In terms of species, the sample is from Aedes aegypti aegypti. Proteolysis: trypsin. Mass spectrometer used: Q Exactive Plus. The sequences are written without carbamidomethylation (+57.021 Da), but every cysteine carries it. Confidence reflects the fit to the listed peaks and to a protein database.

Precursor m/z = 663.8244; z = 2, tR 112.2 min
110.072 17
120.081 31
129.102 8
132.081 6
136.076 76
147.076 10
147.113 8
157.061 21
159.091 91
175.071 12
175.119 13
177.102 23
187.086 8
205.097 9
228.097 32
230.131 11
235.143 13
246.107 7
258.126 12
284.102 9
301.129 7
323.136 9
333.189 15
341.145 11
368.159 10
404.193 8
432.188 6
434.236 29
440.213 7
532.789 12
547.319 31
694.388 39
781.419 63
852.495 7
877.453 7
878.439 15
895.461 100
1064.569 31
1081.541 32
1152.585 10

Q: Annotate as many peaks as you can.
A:
120.081 → imm. F
147.076 → a2
157.061 → b2-H2O
159.091 → imm. W
175.071 → b2
175.119 → y1
228.097 → b3-H2O
230.131 → int(AW-CO)
246.107 → b3
258.126 → int(AW)
301.129 → int(WN)
333.189 → y3
404.193 → a4
432.188 → b4
434.236 → y4
547.319 → y5
694.388 → y6
781.419 → y7
877.453 → y8-H2O
878.439 → y8-NH3
895.461 → y8
1081.541 → y9
1152.585 → y10

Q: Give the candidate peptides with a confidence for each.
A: SSAWNSFLTSAR (99%)

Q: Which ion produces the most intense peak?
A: What appears at m/z 895.461 is y8, namely the last 8 residues (NSFLTSAR), charge 1+.